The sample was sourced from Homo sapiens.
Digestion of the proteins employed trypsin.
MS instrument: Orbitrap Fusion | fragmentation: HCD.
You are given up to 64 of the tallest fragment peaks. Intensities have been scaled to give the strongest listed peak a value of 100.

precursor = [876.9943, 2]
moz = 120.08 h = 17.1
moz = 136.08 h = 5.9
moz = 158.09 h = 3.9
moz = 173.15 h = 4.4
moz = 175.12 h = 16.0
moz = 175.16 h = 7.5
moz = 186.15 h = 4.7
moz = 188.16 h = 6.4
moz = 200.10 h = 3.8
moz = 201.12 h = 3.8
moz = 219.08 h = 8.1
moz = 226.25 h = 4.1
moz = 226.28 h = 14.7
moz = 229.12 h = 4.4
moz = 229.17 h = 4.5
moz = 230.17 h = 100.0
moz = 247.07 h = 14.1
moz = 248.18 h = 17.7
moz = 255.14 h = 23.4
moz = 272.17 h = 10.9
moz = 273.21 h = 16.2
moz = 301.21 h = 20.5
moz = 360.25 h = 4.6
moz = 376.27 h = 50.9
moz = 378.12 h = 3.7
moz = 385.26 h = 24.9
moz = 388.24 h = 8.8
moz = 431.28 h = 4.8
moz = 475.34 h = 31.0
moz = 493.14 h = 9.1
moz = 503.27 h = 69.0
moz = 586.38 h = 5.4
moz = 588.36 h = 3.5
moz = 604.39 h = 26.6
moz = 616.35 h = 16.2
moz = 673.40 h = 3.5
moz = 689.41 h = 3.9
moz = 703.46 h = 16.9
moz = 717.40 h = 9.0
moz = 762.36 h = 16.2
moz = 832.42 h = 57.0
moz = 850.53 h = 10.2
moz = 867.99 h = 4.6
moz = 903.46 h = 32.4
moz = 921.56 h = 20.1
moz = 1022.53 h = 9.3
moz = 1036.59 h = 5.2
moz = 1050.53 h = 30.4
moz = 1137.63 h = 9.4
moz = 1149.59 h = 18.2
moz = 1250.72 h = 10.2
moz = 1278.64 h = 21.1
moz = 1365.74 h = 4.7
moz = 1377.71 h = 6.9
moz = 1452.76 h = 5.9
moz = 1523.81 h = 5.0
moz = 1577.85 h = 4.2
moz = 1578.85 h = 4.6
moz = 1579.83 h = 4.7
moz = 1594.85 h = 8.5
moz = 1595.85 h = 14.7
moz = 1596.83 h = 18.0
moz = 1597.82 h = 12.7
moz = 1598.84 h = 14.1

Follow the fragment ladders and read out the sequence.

Neutral precursor mass: 1751.974 Da, from m/z 876.9943 at charge 2+.

y ladder (C-terminus first), start = water + proton (19.018):
y1 376.27: +357.25 = K(+229.16)
y2 475.34: +99.07 = V
y3 604.39: +129.05 = E
y4 703.46: +99.07 = V
y5 850.53: +147.07 = F
y6 921.56: +71.03 = A
y7 1036.59: +115.03 = D
y8 1137.63: +101.04 = T
y9 1250.72: +113.09 = L/I
y10 1365.74: +115.02 = D
y11 1452.76: +87.02 = S
Going from the last y ion to the whole peptide (MH+): 300.22 = A with the terminal +229.16

From a start of one proton (1.007), the b ions read from the N-terminal end:
b1 301.21: +300.20 = A with the terminal +229.16
b2 388.24: +87.03 = S
b3 503.27: +115.03 = D
b4 616.35: +113.08 = L/I
b5 717.40: +101.05 = T
b6 832.42: +115.02 = D
b7 903.46: +71.04 = A
b8 1050.53: +147.07 = F
b9 1149.59: +99.06 = V
b10 1278.64: +129.05 = E
b11 1377.71: +99.07 = V
Mass difference, last b ion to MH+ minus H2O: 357.26 = K(+229.16)

Peptide matched to the spectrum: [TMT6plex]-ASDLTDAFVEVK[TMT6plex], computed mass 1751.971 Da. Telling L from I takes more than these masses.

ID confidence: confident, 99%
Peak labels: 120.08: imm(F) | 201.12: internal-DL-CO | 229.12: internal-DL | 230.17: tag ion | 273.21: a1 | 301.21: b1 | 360.25: a2 | 376.27: y1 | 388.24: b2 | 475.34: y2 | 503.27: b3 | 586.38: y3-H2O | 588.36: a4 | 604.39: y3 | 616.35: b4 | 703.46: y4 | 717.40: b5 | 832.42: b6 | 850.53: y5 | 867.99: p-H2O 2+ | 903.46: b7 | 921.56: y6 | 1022.53: a8 | 1036.59: y7 | 1050.53: b8 | 1137.63: y8 | 1149.59: b9 | 1250.72: y9 | 1278.64: b10 | 1365.74: y10 | 1377.71: b11 | 1452.76: y11